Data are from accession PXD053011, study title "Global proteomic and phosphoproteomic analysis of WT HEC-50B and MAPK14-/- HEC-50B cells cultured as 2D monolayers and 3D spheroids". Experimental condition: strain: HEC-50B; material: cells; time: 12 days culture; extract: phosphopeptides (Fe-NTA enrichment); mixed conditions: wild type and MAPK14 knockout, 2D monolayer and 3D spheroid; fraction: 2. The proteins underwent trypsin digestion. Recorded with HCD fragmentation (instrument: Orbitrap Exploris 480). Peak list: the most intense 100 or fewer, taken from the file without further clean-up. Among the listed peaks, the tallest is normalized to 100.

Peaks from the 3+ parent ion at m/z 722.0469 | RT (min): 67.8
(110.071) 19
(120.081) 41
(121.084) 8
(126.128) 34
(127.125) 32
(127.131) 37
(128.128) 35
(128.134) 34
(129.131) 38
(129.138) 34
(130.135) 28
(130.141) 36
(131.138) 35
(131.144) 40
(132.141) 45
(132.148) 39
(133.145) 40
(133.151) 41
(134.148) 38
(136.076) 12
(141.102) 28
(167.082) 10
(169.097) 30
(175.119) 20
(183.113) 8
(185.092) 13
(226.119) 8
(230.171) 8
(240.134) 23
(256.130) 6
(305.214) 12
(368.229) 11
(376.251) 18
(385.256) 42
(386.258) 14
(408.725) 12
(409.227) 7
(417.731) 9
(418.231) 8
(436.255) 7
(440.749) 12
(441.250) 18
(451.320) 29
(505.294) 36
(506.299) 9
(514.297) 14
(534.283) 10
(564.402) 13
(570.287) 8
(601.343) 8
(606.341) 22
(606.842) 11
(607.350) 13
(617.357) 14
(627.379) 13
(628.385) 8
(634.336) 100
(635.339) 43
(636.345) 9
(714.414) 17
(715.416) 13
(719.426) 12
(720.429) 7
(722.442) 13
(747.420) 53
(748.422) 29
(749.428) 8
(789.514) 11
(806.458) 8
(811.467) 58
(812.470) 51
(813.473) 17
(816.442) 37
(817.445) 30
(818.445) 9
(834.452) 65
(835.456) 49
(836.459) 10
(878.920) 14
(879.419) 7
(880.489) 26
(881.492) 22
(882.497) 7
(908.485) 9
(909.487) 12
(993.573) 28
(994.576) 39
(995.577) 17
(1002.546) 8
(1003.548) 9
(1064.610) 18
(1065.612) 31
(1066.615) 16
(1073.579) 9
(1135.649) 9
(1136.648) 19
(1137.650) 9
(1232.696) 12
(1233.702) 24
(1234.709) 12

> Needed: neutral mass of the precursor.
2163.119 Da [(m/z − 1.00728) × 3].

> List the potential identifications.
[+304.2071]-AEELSPAALS[+79.9663]PSLEPIR, confident

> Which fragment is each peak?
175.119 y1, 385.256 y3, 514.297 y4, 627.379 y5, 714.414 y6, 811.467 y7, 376.251 b1, 505.294 b2, 634.336 b3, 747.420 b4, 834.452 b5, 1002.546 b7, 1073.579 b8, 368.229 y3-NH3, 880.489 y8-H3PO4, 440.749 y8-H3PO4 2+, 993.573 y9-H3PO4, 1064.610 y10-H3PO4, 1135.649 y11-H3PO4, 1232.696 y12-H3PO4, 816.442 b5-H2O, 606.341 a3, 719.426 a4, 806.458 a5, 141.102 internal PA-CO, 167.082 internal SP-H2O, 169.097 internal PA, 185.092 internal SP, 240.134 internal PAA, 256.130 internal SPA, 305.214 intact tag, 126.128 reporter, 127.125 reporter, 127.131 reporter, 128.128 reporter, 128.134 reporter, 129.131 reporter, 129.138 reporter, 130.135 reporter, 130.141 reporter, 131.138 reporter, 131.144 reporter, 132.141 reporter, 132.148 reporter, 133.145 reporter, 133.151 reporter, 134.148 reporter, 386.258 y3 iso1, 506.299 b2 iso1, 607.350 a3 iso1, 628.385 y5 iso1, 635.339 b3 iso1, 636.345 b3 iso2, 715.416 y6 iso1, 720.429 a4 iso1, 748.422 b4 iso1, 749.428 b4 iso2, 812.470 y7 iso1, 813.473 y7 iso2, 817.445 b5-H2O iso1, 818.445 b5-H2O iso2, 835.456 b5 iso1, 836.459 b5 iso2, 881.492 y8-H3PO4 iso1, 882.497 y8-H3PO4 iso2, 1003.548 b7 iso1

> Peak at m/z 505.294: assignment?
At m/z 505.294: b2, corresponding to the first 2 residues (AE), charge 1+.